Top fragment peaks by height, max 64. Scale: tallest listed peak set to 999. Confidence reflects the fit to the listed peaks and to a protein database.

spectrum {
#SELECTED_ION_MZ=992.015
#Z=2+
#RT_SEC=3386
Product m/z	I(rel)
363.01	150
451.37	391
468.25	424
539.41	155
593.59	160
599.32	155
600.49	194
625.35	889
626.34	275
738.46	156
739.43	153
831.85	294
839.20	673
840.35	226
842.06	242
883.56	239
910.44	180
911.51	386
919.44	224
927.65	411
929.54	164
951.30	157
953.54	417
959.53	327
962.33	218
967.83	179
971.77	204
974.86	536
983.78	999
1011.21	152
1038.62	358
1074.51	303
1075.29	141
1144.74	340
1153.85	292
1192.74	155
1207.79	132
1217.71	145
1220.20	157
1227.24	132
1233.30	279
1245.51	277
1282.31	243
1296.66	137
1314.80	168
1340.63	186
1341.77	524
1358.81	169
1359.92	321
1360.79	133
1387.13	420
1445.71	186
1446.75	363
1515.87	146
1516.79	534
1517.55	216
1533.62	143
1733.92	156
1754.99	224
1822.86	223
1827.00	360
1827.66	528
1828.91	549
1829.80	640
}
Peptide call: (tmtpro)-YMCENQATISSK(tmtpro)
Reliability: confident
Molecular formula: C72[13C]14H141N17[15N]4O27S2
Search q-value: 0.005
Protein: Albumin (Alb, P07724)
Residues: 287-298
Organism: Mus musculus
Measured neutral mass: 1982.015 Da
Peak annotations: 451.37 y(1); 468.25 b(1); 599.32 b(2); 625.35 y(3); 626.34 y(3)+i; 738.46 y(4); 910.44 y(6); 1038.62 y(7); 1245.51 b(8); 1340.63 b(9)-H2O; 1445.71 b(10); 1515.87 y(11)

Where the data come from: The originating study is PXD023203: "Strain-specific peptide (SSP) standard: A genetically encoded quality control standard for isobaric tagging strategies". This sample is of Mus musculus origin. Conditions of this sample: material: liver; mixed channels: liver from 8 mouse strains (129S1/SvImJ, A/J, C57BL/6J, CAST/EiJ, NOD/ShiLtJ, NZO/HlLtJ, PWK/PhJ, WSB/EiJ). Enzyme: trypsin. MS instrument: Orbitrap Eclipse | fragmentation: CID. Fragment m/z values are accurate only to about 0.5.